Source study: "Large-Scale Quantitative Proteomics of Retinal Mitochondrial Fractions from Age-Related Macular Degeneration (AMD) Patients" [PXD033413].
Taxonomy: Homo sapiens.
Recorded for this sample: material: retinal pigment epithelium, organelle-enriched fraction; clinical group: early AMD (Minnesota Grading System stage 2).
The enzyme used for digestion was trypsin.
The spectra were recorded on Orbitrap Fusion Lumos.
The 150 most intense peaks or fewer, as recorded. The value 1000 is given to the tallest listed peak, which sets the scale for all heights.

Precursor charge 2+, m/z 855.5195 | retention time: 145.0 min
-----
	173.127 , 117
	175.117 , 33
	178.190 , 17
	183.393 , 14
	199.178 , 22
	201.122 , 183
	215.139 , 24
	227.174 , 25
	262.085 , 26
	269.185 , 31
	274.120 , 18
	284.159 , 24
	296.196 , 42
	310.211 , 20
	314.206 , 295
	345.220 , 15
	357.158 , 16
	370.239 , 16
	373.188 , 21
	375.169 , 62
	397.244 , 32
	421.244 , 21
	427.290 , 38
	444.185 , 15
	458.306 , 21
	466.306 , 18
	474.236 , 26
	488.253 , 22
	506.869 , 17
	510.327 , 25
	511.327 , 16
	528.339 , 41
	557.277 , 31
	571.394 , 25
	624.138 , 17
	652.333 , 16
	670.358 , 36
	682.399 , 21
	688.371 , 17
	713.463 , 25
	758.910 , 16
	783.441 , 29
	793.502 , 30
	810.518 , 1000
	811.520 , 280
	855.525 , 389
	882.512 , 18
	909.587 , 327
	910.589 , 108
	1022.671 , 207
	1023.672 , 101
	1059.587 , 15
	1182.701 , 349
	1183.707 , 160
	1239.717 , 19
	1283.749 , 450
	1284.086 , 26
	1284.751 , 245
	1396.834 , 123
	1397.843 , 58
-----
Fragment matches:
* 175.117 = y1
* 345.220 = y3
* 458.306 = y4
* 571.394 = y5
* 713.463 = y7
* 810.518 = y8
* 909.587 = y9
* 1022.671 = y10
* 1182.701 = y11
* 1283.749 = y12
* 1396.834 = y13
* 201.122 = b2
* 314.206 = b3
* 427.290 = b4
* 528.339 = b5
* 688.371 = b6
* 793.502 = y8-NH3
* 397.244 = y8-NH3++
* 296.196 = b3-H2O
* 510.327 = b5-H2O
* 670.358 = b6-H2O
* 783.441 = b7-H2O
* 882.512 = b8-H2O
* 173.127 = a2
* 855.525 = prec++
* 199.178 = internal-LL-CO
* 215.139 = internal-LT
* 227.174 = internal-LL
* 262.085 = internal-TC(+57.02)
* 274.120 = internal-C(+57.02)L
* 310.211 = internal-LVP
* 357.158 = internal-LTC(+57.02)-H2O
* 373.188 = internal-C(+57.02)LV
* 375.169 = internal-LTC(+57.02)
* 474.236 = internal-TC(+57.02)LV
* 488.253 = internal-LLTC(+57.02)
* 511.327 = b5-H2O 13C
* 811.520 = y8 13C
* 910.589 = y9 13C
* 1023.672 = y10 13C
* 1183.707 = y11 13C
* 1284.751 = y12 13C
* 1397.843 = y13 13C
Rank 1: SLLLTC(+57.02)LVPAALLGLR, probability 0.99
Molecular formula: C78H140N20O20S
Calculated mass: 1709.0273 Da
Precursor error: -1.7 ppm
Matched intensity: 94%
Bonds covered: 12 of 15
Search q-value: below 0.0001
Taxon: Homo sapiens
Observed mass: 1709.024 Da
Order not fixed by the main ion series: S1-L2, G14-L15